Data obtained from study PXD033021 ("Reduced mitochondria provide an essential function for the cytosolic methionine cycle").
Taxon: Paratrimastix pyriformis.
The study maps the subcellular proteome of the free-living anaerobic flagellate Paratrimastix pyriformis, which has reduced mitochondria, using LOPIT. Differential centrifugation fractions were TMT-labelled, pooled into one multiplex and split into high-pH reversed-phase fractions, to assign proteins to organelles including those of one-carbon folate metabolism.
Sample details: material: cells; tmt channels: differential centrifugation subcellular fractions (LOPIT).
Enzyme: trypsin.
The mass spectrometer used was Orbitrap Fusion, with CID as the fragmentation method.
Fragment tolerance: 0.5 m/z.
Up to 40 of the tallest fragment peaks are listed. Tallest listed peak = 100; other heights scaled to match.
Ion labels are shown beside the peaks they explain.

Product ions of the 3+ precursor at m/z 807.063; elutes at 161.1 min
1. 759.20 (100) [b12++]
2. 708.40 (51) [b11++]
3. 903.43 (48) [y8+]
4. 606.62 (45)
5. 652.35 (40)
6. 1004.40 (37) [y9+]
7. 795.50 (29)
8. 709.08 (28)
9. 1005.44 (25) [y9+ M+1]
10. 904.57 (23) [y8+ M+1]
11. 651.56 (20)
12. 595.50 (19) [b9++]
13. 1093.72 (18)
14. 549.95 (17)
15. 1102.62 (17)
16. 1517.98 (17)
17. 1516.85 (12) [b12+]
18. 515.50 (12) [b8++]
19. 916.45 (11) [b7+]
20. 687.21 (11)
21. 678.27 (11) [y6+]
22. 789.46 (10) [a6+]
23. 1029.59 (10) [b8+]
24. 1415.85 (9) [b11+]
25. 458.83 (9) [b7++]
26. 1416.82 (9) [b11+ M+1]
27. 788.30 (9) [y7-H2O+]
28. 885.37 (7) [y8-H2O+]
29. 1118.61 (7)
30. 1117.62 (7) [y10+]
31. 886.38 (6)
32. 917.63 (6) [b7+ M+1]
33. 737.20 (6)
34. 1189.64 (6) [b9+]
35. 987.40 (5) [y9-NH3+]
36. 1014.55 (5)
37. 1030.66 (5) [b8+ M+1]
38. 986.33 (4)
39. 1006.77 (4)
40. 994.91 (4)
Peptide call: (tmt)-DANTDAVLC(cam)ILTPQDMTNPT (fairly confident)
Mods: a TMT 6/10/11-plex tag on the N-terminus and carbamidomethylation on C9
Chemical formula: C98[13C]4H168N25[15N]O37S2
Intensity explained: 61%
Protein: Acetyl-CoA synthetase (PAPYR_1269, A0ABQ8UX06)
Location: 503-522
Protein's organism: Paratrimastix pyriformis
Precursor neutral mass: 2418.167 Da
Cleavage: one end was not made by the enzyme
Order not shown by the fragments: D1-V7, P13-Q14, D15-T20